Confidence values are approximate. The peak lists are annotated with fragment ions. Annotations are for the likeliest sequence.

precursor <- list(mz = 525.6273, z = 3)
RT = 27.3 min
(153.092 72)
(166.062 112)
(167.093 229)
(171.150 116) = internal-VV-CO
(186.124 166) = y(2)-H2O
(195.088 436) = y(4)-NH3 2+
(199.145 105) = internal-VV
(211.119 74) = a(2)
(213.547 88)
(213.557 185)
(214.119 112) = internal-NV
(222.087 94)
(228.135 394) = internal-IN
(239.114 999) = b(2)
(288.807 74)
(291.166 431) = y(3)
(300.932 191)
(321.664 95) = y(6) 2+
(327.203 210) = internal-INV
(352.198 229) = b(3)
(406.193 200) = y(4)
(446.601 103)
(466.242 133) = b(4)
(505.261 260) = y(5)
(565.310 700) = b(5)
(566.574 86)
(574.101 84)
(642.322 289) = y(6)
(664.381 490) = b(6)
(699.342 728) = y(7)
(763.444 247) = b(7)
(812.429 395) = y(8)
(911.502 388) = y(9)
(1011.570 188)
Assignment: THINVVVIGHVDSGK
Probability correct: 0.99
Modified residues: none
Precursor error: +1.5 ppm
Share of listed intensity explained: 83%
Bond coverage: 11 of 14
Residues the ladder does not order: T1-H2, S13-K15

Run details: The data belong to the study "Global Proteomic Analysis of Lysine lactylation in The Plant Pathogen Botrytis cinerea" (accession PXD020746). Conditions of this sample: organism: Botrytis cinerea; strain: B05.10; material: mycelium; genotype: wild type; medium: YEPD; extract: anti-lactyllysine enriched tryptic peptides. The protease used was trypsin. Fragmentation: HCD; instrument: Q Exactive HF.